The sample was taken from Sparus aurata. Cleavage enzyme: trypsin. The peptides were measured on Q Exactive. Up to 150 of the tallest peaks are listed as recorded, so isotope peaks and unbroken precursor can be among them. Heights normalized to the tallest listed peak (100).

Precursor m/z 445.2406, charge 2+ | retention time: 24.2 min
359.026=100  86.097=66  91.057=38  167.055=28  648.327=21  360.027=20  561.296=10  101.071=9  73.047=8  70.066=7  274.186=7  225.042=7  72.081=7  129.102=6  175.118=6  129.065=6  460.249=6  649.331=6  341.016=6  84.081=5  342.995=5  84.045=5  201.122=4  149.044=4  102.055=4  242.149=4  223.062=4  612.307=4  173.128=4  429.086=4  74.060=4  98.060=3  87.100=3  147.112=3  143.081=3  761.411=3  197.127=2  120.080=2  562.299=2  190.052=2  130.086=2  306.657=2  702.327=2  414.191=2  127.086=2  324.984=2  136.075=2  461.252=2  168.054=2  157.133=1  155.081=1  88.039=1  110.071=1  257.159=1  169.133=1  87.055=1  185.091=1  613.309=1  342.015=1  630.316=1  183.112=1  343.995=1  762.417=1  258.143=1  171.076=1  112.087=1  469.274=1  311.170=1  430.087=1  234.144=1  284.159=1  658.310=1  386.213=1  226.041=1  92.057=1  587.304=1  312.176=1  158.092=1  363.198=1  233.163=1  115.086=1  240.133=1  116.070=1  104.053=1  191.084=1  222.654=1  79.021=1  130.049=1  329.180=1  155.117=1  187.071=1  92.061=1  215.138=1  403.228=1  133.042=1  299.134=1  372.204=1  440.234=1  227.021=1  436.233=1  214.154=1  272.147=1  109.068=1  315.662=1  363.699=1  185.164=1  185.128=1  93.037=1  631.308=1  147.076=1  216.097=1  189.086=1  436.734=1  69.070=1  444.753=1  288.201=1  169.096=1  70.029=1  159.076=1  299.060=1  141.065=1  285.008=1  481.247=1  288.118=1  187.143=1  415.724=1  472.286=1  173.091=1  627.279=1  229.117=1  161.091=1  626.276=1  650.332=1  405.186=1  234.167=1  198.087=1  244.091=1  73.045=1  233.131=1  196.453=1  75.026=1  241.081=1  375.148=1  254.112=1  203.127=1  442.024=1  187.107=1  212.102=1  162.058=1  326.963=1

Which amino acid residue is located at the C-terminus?
Arginine (R).

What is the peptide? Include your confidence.
GALSTGEVR
Reliability: 99%
Next best: nothing close

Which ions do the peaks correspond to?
[(72.08, "imm V"), (74.06, "imm T"), (84.05, "imm E-18"), (86.10, "imm L/I"), (87.10, "imm L/I+i"), (101.07, "a2"), (102.06, "imm E"), (112.09, "imm R-17"), (129.07, "b2"), (158.09, "y1-17"), (175.12, "y1"), (214.15, "a3"), (242.15, "b3"), (257.16, "y2-17"), (272.15, "y5-18^2"), (274.19, "y2"), (288.12, "internal-TGE"), (311.17, "b4-18"), (315.66, "y6-18^2"), (329.18, "b4"), (372.20, "y7-18^2"), (375.15, "internal-STGE"), (403.23, "y3"), (436.23, "precursor-18^2"), (436.73, "precursor-18^2+i"), (460.25, "y4"), (461.25, "y4+i"), (561.30, "y5"), (562.30, "y5+i"), (630.32, "y6-18"), (648.33, "y6"), (649.33, "y6+i"), (650.33, "y6+2i"), (761.41, "y7"), (762.42, "y7+i")]

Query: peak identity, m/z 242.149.
mz=242.149; ion=b3; description=the first 3 residues (GAL), charge 1+

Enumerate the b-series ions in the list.
b2, b3 and b4.